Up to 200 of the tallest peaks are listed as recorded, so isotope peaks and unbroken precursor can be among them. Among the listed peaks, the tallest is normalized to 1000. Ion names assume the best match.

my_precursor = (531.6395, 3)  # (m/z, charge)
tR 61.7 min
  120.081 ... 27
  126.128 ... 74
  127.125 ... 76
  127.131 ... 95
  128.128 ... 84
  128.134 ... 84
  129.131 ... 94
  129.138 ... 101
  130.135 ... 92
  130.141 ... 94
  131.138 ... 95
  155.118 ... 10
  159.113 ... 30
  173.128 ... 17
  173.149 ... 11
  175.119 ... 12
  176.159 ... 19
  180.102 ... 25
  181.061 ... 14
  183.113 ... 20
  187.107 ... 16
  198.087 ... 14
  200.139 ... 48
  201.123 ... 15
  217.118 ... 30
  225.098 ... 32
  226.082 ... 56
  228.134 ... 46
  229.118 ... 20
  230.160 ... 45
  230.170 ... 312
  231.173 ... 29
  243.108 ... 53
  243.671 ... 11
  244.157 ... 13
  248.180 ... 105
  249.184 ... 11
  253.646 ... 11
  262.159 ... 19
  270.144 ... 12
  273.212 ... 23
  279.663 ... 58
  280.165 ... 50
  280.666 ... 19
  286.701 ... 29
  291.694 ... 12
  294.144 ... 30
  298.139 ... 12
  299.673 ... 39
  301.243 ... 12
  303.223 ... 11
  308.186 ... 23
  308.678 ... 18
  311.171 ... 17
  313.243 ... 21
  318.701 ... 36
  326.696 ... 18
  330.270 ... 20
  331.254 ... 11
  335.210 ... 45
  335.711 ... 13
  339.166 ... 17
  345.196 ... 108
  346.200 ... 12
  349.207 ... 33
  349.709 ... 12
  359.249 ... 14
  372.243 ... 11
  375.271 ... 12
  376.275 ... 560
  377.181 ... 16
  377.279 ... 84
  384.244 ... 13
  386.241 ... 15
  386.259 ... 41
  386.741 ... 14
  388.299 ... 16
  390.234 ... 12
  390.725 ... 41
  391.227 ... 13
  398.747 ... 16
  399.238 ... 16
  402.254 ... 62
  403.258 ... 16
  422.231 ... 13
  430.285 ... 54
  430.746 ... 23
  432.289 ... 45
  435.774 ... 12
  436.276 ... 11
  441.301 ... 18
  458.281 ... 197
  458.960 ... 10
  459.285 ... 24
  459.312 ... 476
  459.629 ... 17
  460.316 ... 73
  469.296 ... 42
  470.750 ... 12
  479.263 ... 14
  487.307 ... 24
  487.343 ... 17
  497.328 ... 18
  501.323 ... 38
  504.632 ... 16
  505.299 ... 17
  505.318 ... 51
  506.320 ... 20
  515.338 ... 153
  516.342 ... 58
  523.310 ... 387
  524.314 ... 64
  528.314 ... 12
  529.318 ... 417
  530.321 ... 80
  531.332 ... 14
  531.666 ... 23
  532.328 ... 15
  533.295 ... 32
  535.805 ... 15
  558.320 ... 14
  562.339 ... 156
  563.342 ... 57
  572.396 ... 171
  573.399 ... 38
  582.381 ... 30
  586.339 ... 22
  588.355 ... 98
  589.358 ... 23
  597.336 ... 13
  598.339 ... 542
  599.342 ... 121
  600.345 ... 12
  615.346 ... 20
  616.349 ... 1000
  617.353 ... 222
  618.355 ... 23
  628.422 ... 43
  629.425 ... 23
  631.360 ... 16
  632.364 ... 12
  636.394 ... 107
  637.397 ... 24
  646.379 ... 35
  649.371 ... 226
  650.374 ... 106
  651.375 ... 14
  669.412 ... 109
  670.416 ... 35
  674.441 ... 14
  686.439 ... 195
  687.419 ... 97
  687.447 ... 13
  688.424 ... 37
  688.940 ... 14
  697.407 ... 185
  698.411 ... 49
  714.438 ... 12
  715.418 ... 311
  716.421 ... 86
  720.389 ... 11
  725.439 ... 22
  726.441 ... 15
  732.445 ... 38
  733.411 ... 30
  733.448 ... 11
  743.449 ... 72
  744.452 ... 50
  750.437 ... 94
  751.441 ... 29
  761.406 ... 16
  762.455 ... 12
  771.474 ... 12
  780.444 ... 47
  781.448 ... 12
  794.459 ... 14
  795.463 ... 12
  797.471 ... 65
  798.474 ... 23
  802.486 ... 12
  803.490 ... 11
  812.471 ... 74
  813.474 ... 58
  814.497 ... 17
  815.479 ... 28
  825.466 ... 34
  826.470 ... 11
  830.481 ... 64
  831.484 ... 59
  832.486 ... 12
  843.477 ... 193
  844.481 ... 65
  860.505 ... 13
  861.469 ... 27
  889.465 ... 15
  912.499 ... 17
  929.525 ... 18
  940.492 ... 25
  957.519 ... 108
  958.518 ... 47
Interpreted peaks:
mz,ion
376.275,y1+ +K[+229.1629]
523.310,y2+ +M[+15.9949]
262.159,y2++
636.394,y3+ +L
318.701,y3++
750.437,y4+ +N
345.196,b1+ +[+229.1629]-D
458.281,b2+ +L
529.318,b3+ +A
616.349,b4+ +S
715.418,b5+ +V
843.477,b6+ +Q
957.519,b7+ +N
359.249,y1-NH3+
459.312,y2-CH4SO+
505.299,y2-H2O+
230.160,y2-CH4SO++
253.646,y2-NH3++
572.396,y3-CH4SO+
286.701,y3-CH4SO++
686.439,y4-CH4SO+
733.411,y4-NH3+
814.497,y5-CH4SO+
861.469,y5-NH3+
598.339,b4-H2O+
697.407,b5-H2O+
825.466,b6-H2O+
940.492,b7-NH3+
430.285,a2+
501.323,a3+
588.355,a4+
687.419,a5+
815.479,a6+
929.525,a7+
159.113,internal-SV-CO
187.107,internal-SV
200.139,internal-VQ-CO
228.134,internal-VQ
243.108,internal-QN
230.170,whole tag
126.128,reporter ion
127.125,reporter ion
127.131,reporter ion
128.128,reporter ion
128.134,reporter ion
129.131,reporter ion
129.138,reporter ion
130.135,reporter ion
130.141,reporter ion
131.138,reporter ion
231.173,whole tag 13C
346.200,b1+ 13C
377.279,y1+ 13C
459.285,b2+ 13C
460.316,y2-CH4SO+ 13C
524.314,y2+ 13C
530.321,b3+ 13C
573.399,y3-CH4SO+ 13C
589.358,a4+ 13C
599.342,b4-H2O+ 13C
600.345,b4-H2O+ 13C2
617.353,b4+ 13C
618.355,b4+ 13C2
637.397,y3+ 13C
687.447,y4-CH4SO+ 13C
688.424,a5+ 13C
698.411,b5-H2O+ 13C
716.421,b5+ 13C
751.441,y4+ 13C
826.470,b6-H2O+ 13C
844.481,b6+ 13C
958.518,b7+ 13C
Candidates: {"[+229.1629]-DLASVQNLM[+15.9949]K[+229.1629]": 0.99}
Modifications: a TMT 6/10/11-plex tag on the N-terminus, oxidation on M9 and a TMT 6/10/11-plex tag on K10; Elemental formula: C63[13C]8H123N15[15N]2O21S; Theoretical neutral mass: 1591.9009 Da; Error: -2.7 ppm; Share of listed intensity explained: 69%; Protein: Spectrin alpha chain (alpha-Spec, P13395); Protein's organism: Drosophila melanogaster; Observed mass: 1591.897 Da
Another precursor seems to contribute: [+229.1629]-TALLDSLSGEK[+229.1629] [z=3] - b2+ 402.254, y2+ 505.318, b3+ 515.338, y3+ 562.339, b4+ 628.422, y4+ 649.371, b5+ 743.449, y5+ 762.455, b6+ 830.481

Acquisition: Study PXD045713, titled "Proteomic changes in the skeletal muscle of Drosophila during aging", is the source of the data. Sample source (organism): Drosophila melanogaster. The proteins were cleaved with trypsin. Run on Orbitrap Fusion, fragmented with HCD.